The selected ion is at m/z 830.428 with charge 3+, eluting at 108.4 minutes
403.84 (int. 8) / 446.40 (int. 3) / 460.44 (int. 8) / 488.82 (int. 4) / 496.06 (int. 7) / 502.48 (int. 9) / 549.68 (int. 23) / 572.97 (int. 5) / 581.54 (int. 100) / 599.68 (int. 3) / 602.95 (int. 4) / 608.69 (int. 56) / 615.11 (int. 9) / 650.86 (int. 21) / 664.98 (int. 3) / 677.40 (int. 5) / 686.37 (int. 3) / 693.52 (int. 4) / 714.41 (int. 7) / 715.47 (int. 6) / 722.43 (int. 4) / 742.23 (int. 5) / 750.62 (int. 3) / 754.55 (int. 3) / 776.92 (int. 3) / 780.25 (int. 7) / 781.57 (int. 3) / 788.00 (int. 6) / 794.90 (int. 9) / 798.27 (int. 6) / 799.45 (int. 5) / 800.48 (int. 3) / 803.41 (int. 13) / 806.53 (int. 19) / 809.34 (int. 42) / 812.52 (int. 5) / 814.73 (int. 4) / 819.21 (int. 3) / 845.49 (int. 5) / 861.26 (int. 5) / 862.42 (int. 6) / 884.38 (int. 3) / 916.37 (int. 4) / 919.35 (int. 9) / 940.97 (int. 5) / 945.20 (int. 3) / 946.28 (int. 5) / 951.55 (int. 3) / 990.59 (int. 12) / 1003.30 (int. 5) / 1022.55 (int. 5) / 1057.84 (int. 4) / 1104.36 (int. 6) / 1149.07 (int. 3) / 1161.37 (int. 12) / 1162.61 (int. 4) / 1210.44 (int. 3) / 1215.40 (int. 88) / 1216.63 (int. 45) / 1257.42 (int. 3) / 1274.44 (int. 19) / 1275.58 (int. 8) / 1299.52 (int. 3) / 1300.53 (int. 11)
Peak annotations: 722.43 is y6, 916.37 is y8 +GH, 1003.30 is y9 +S, 502.48 is y9²⁺, 1215.40 is y11 +PD, 608.69 is y11²⁺, 664.98 is y12²⁺ +I, 919.35 is b6, 990.59 is b7 +A, 1104.36 is b8 +N, 1161.37 is b9 +G, 581.54 is b9²⁺, 1274.44 is b10 +I, 686.37 is b11²⁺ +P, 884.38 is b15²⁺, 940.97 is b16²⁺ +L, 1022.55 is b17²⁺ +Y, 1275.58 is b10 isotope
Best candidate: [TMT6plex]-M[Oxidation]TAQELANGIPDSGHLYASIR (0.99)
PTMs: a TMT 6/10/11-plex tag on the N-terminus and oxidation on M1
Molecular formula: C104[13C]4H174N29[15N]O35S
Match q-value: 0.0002
Protein match: Presequence protease, mitochondrial (PITRM1, Q5JRX3)
Residues: 705-725
Taxon: Homo sapiens
Observed mass: 2488.262 Da
Order taken from the database: M1-L6, G14-H15, A18-R21

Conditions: Species: Homo sapiens. Conditions of this sample: run type: fraction series; material: hiPSC-derived pancreatic endocrine cells and adult pancreatic islets (mixed in TMT pool); extract: basic pH reversed-phase peptide fraction. The peptides come from proteins digested with trypsin. Instrument: Orbitrap Fusion, CID. The fragment scans are low resolution (about ±0.5 m/z).